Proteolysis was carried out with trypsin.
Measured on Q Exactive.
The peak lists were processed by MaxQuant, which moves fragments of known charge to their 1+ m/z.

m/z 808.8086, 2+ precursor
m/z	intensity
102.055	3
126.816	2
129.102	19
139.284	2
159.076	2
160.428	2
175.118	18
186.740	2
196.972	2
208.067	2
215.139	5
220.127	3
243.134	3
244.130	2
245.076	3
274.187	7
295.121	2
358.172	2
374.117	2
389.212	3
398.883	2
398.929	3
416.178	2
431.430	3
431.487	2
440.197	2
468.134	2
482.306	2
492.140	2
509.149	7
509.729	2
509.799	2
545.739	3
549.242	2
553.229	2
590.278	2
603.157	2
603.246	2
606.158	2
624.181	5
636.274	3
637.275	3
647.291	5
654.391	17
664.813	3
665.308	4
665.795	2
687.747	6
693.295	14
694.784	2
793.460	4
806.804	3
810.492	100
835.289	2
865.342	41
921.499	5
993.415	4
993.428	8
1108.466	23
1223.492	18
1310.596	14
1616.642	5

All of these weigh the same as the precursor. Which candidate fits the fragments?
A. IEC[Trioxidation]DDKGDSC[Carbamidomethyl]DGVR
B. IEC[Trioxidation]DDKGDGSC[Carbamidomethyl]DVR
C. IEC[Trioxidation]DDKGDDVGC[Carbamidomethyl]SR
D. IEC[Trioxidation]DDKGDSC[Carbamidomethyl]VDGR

The peptide is IEC[Trioxidation]DDKGDGSC[Carbamidomethyl]DVR (B). Totals of matched b and y ions: 11 for A, 14 for B, 10 for C and 10 for D.

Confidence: 0.90
Explained peaks: {"y8": 865.342, "y10": 1108.466, "y11": 1223.492, "y1": 175.118, "y6": 693.295, "y9": 993.428, "b4": 509.149, "y2": 274.187, "y12^2": 687.747, "a2": 215.139, "b5": 624.181, "y5": 636.274, "b2": 243.134, "y3": 389.212, "Imm-E": 102.055, "y11-H2O^2": 603.246, "y4": 549.242, "int. KGDG": 358.172, "int. DDKG": 416.178}